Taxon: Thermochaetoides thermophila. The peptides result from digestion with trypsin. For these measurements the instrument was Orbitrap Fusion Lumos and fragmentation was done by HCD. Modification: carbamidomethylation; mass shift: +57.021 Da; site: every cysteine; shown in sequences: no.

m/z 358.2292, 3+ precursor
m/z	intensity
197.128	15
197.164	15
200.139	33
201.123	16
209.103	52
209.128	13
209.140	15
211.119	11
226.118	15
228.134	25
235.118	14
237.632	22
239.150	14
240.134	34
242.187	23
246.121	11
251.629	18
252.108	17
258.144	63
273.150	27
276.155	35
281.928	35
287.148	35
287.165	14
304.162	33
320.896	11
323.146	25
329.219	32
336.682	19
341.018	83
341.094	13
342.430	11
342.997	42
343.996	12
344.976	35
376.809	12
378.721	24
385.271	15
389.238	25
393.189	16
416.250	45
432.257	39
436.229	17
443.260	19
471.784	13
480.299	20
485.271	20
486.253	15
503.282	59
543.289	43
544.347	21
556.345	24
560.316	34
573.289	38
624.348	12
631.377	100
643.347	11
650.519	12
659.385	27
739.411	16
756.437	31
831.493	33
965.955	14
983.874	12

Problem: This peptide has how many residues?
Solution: Peptide length = 9 residues.

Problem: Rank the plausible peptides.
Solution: LKSIKNIEK
Estimated confidence: 0.99
Also possible: none found

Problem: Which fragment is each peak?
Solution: 631.38 [y(5)], 258.14 [y(2)-H2O], 503.28 [y(4)], 416.25 [y(7)^2+], 276.16 [y(2)], 831.49 [y(7)], 329.22 [b(3)], 389.24 [y(3)], 242.19 [b(2)], 485.27 [y(4)-H2O], 480.30 [y(8)^2+], 443.26 [SIKN internal], 486.25 [y(4)-NH3], 471.78 [y(8)-NH3^2+]

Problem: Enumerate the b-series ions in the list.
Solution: b2 and b3.

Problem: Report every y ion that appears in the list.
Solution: y2, y3, y4, y5, y7 and y8.

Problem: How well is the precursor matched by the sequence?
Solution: Calculated m/z: 358.2290; error: +0.5 ppm.